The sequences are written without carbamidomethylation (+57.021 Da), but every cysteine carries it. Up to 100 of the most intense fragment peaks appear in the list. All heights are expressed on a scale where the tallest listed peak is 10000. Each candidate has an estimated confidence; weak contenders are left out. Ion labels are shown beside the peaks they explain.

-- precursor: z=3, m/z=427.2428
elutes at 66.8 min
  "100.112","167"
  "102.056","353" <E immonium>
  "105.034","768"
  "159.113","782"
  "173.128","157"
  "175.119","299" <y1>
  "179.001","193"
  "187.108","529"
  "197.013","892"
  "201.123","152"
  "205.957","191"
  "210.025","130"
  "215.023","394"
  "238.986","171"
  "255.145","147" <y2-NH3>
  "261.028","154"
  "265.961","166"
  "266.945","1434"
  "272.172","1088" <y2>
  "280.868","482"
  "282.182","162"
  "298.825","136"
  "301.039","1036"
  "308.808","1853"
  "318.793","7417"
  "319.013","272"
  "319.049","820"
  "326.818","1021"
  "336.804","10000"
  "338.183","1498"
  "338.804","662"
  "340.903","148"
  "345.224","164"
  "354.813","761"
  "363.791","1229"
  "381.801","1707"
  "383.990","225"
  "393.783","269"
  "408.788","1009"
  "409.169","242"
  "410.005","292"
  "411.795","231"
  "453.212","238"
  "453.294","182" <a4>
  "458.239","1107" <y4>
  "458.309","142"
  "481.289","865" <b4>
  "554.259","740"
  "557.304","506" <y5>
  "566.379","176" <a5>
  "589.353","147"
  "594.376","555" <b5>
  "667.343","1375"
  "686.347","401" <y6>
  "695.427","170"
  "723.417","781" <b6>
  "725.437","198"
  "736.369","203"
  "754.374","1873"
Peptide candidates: {"NRPLLEVGEPR": "high, 90%"}
Modified residues: none
Molecular formula: C55H94N18O17
Calculated mass: 1278.7044 Da
Precursor mass error: +1.7 ppm
Intensity explained: 13%
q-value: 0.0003
Neutral mass: 1278.707 Da
Order not shown by the fragments: N1-L4, G8-E9
Probably mixed in: VSLTDYR/2 at m/z 427.22, with b2 187.11, y2 338.18, y3 453.21, y4 554.26, y5 667.34, y6 754.37

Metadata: Species listed for the study: Leishmania tarentolae and Trypanosoma cruzi strain CL Brener. Enzyme: trypsin. The spectra were recorded on Q Exactive.